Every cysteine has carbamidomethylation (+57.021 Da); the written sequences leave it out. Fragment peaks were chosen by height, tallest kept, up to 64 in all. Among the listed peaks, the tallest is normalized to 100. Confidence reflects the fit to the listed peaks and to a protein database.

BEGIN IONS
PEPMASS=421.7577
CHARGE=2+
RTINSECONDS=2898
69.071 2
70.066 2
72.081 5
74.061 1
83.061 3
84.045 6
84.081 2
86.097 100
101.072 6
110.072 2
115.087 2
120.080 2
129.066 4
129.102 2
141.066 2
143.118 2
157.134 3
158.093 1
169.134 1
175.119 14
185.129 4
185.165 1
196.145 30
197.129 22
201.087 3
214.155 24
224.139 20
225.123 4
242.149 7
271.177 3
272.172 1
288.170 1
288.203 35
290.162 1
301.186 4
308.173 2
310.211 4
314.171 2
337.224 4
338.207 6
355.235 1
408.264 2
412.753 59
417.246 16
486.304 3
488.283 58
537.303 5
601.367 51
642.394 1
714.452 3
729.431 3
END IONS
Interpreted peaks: 86.10 [immonium L/I] | 412.75 [parent-H2O++] | 488.28 [y4+] | 601.37 [y5+] | 288.20 [y2+] | 214.16 [a2+] | 224.14 [b2-H2O+] | 417.25 [y3+] | 175.12 [y1+] | 242.15 [b2+] | 84.05 [immonium E-H2O] | 338.21 [b3-NH3+] | 101.07 [a1+] | 537.30 [b5-H2O+] | 225.12 [b2-NH3+] | 337.22 [b3-H2O+] | 185.13 [int. IA] | 301.19 [y5++] | 714.45 [y6+] | 271.18 [y2-NH3+] | 201.09 [int. AE] | 157.13 [int. IA-CO] | 314.17 [int. IAE] | 408.26 [b4-H2O+] | 355.24 [b3+] | 158.09 [y1-NH3+]
Proposed peptide: QLIAEIR
Match confidence: confident, 99%
Modified residues: none | Calculated mass: 841.5022 Da | Mass error: -1.5 ppm | Intensity explained: 81% | Backbone bonds with an ion: 6 of 6 | Protein match: Hemerythrin domain-containing protein (F7D13_12025, A0ABX6EJR3) | Measured neutral mass: 841.501 Da | Residues whose order the peaks leave open: none

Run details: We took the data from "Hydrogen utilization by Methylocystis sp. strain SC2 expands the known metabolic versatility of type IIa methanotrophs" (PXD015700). Sampled organism(s): Methylocystis hydrogenophila. Conditions of this sample: strain: SC2; material: cells. The proteins underwent trypsin digestion. Source instrument: Q Exactive.